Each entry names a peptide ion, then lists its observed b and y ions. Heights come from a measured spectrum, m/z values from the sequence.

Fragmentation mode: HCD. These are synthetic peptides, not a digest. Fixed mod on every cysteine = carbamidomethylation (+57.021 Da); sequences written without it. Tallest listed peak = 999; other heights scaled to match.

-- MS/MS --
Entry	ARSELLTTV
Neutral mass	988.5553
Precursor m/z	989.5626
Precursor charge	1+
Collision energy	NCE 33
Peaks
219.134, 159 y2
228.146, 608 b2
315.178, 275 b3
444.220, 999 b4
557.304, 290 b5
670.388, 478 b6
771.436, 203 b7
872.484, 767 b8

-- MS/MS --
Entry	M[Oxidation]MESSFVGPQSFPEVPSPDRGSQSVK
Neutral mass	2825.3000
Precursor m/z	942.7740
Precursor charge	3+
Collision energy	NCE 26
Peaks
147.113, 37 y1
279.083, 296 b2
408.126, 166 b3
487.257, 37 y9^2
495.158, 111 b4
579.299, 222 y11^2
582.190, 19 b5
628.833, 55 y12^2
729.258, 74 b6
741.881, 204 y14^2
761.426, 55 y7
815.415, 92 y15^2
828.327, 74 b7
858.931, 74 y16^2
885.348, 19 b8
971.487, 314 y18^2
973.506, 55 y9
999.998, 999 y19^2
1049.532, 314 y20^2
1123.066, 111 y21^2
1140.009, 55 b21^2
1157.591, 351 y11
1166.582, 130 y22^2
1210.098, 92 y23^2
1256.659, 19 y12
1274.619, 130 y24^2
1482.755, 240 y14

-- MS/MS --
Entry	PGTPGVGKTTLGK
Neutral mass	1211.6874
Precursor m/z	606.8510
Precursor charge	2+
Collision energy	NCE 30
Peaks
147.113, 170 y1
155.081, 440 b2
204.134, 200 y2
256.129, 659 b3
317.218, 40 y3
410.203, 20 b5
479.290, 859 y10^2
519.314, 60 y5
529.814, 240 y11^2
558.325, 80 y12^2
704.430, 220 y7
803.499, 70 y8
860.520, 140 y9
957.573, 999 y10
1009.568, 40 b11
1115.642, 70 y12

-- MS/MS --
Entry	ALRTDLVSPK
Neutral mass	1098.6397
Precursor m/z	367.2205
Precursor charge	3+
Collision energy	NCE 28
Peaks
147.113, 190 y1
166.102, 20 y3^2
185.128, 40 b2
215.637, 30 y4^2
244.166, 689 y2
279.156, 70 b5^2
331.198, 699 y3
335.698, 20 b6^2
341.230, 40 b3
428.748, 10 b8^2
430.266, 280 y4
442.277, 20 b4
458.267, 370 y8^2
514.809, 430 y9^2
543.350, 70 y5
557.304, 999 b5
658.377, 20 y6
670.388, 500 b6
759.425, 10 y7
769.457, 30 b7

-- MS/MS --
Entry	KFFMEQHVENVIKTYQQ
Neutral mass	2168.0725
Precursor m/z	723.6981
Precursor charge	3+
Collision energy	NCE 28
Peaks
147.076, 729 y1
275.135, 208 y2
276.171, 250 b2
423.239, 83 b3
438.198, 125 y3
474.723, 811 b7^2
524.258, 500 b8^2
539.246, 83 y4
588.779, 500 b9^2
645.800, 625 b10^2
667.341, 416 y5
679.857, 104 y11^2
683.322, 146 b5
695.335, 999 b11^2
751.877, 583 b12^2
780.425, 458 y6
808.407, 104 y13^2
811.381, 229 b6
815.924, 104 b13^2
866.448, 229 b14^2
873.928, 146 y14^2
947.462, 729 y15^2
947.980, 687 b15^2
948.440, 791 b7
993.536, 229 y8
1012.009, 271 b16^2
1020.996, 479 y16^2
1122.579, 312 y9